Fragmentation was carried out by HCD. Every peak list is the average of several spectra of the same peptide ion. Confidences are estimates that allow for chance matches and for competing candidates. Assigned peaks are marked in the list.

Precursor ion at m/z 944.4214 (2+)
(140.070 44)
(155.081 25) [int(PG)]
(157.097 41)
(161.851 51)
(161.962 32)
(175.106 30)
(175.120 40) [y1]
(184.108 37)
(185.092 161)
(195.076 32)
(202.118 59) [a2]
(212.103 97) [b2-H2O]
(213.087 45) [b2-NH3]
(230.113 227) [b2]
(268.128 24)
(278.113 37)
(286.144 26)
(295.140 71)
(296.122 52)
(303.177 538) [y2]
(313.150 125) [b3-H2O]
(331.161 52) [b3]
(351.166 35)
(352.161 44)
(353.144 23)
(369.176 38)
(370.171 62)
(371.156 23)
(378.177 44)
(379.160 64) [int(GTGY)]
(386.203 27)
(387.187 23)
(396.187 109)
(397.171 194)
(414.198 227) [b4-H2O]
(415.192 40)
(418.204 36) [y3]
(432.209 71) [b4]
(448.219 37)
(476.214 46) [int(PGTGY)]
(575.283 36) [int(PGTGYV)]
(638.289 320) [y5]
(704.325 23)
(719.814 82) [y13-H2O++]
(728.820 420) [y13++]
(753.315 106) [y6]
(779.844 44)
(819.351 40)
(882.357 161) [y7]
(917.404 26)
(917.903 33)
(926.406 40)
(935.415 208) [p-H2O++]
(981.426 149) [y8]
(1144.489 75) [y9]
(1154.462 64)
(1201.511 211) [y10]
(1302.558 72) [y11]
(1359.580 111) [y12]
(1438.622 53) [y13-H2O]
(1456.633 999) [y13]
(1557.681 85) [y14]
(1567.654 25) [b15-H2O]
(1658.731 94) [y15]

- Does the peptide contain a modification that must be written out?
  No modification to report.

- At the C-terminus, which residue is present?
  The residue is arginine (R).

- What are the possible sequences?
  1. QTTTPGTGYVEDGYDQR | 99%

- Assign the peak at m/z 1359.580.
  m/z 1359.580, ion y12, the last 12 residues (GTGYVEDGYDQR), charge 1+.

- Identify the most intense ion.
  m/z 1456.633 is assigned as y13, that is, the last 13 residues (PGTGYVEDGYDQR), charge 1+.

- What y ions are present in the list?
  y1, y2, y3, y5, y6, y7, y8, y9, y10, y11, y12, y13, y14 and y15.

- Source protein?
  Vitamin B12 transporter BtuB (btuB, P06129), residues 340 to 356.